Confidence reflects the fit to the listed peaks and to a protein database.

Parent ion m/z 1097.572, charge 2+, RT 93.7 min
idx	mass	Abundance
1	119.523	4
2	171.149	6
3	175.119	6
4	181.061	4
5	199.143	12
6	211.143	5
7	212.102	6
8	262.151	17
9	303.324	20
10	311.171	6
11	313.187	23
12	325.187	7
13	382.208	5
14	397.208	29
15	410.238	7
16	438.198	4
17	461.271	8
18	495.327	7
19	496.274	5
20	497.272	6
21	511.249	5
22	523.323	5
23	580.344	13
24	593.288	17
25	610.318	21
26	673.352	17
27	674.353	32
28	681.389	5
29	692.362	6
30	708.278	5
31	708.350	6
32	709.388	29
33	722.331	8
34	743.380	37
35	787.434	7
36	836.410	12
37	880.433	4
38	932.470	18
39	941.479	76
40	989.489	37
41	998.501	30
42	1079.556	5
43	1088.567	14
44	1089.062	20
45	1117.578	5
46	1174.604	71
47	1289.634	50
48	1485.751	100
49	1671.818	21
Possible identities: {"VVNPLGEPVDGKGPIETTESR": 0.99}
PTMs: none
Chemical formula: C94H156N26O34
Theoretical neutral mass: 2193.1277 Da
Cleavages seen: 15 of 20
Neutral mass: 2193.129 Da
Stretches of unproven order: P8-V9, P14-I15, T17-E19
Annotation: y1 at 175.119, y2 at 262.151, y5 at 593.288, y6 at 722.331, y8 at 932.470, y9 at 989.489, y10 at 1117.578, y11 at 1174.604, y12 at 1289.634, y14 at 1485.751, y14 2+ at 743.380, y16 at 1671.818, y16 2+ at 836.410, y18 2+ at 941.479, y19 2+ at 998.501, b2 at 199.143, b3 at 313.187, b4 at 410.238, b5 at 523.323, b6 at 580.344, b7 at 709.388, b7-NH3 at 692.362, a2 at 171.149, a5 at 495.327, a7 at 681.389, p-H2O 2+ at 1088.567, p-NH3 2+ at 1089.062, internal-PL at 211.143, internal-NP at 212.102, internal-VNP at 311.171, internal-NPL at 325.187, internal-NPLG at 382.208, internal-PLGE at 397.208, internal-PVDGK at 497.272

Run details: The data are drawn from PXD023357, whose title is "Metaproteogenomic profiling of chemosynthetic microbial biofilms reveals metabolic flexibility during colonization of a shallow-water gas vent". Sample conditions: organism: microbial mat metagenome (Epsilon- and Gammaproteobacteria); material: filamentous microbial biofilm; setting: shallow-water marine gas vent, about 3 m depth; extract: total protein, Laemmli buffer and urea, in-gel trypsin digest; method: label-free nanoLC-MS/MS, C18, Q Exactive HF, data-dependent acquisition. Protein digestion was performed with trypsin.